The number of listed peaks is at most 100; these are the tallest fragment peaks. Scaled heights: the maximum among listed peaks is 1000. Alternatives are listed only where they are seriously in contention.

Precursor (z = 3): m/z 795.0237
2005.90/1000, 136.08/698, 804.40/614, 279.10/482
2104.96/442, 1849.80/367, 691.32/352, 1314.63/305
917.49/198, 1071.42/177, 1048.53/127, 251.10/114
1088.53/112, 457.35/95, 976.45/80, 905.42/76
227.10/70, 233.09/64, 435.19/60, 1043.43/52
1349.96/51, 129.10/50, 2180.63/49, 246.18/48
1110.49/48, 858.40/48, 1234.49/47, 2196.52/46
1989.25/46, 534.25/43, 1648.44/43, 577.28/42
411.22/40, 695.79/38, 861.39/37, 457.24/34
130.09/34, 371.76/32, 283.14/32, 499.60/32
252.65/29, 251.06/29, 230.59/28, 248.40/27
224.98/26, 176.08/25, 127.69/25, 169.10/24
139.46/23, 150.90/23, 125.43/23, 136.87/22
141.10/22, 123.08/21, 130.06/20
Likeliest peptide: YDVGVEEAGEYTMILNSDEVK with a sodium ion in place of a proton (+21.982 Da) (unlocalised), probability 0.90
Peak labels:
129.10,y1-H2O
130.09,y1-NH3
136.08,imm Y
246.18,y2
251.10,a2
279.10,b2
435.19,b4
534.25,b5
577.28,y5
691.32,y6
804.40,y7
917.49,y8
1043.43,a10
1048.53,y9
1071.42,b10
1110.49,y20²⁺
1234.49,b11
1849.80,y16
2005.90,y18
2104.96,y19

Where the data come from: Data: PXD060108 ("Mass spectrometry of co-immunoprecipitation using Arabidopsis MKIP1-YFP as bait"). The origin of the sample is Arabidopsis thaliana. Sample details: strain: Col-0; extract: anti-YFP co-immunoprecipitate. The peptides come from proteins digested with trypsin. Measurements were performed with Q Exactive as the instrument. Fragments with a clear isotope pattern were recalculated as singly charged ions.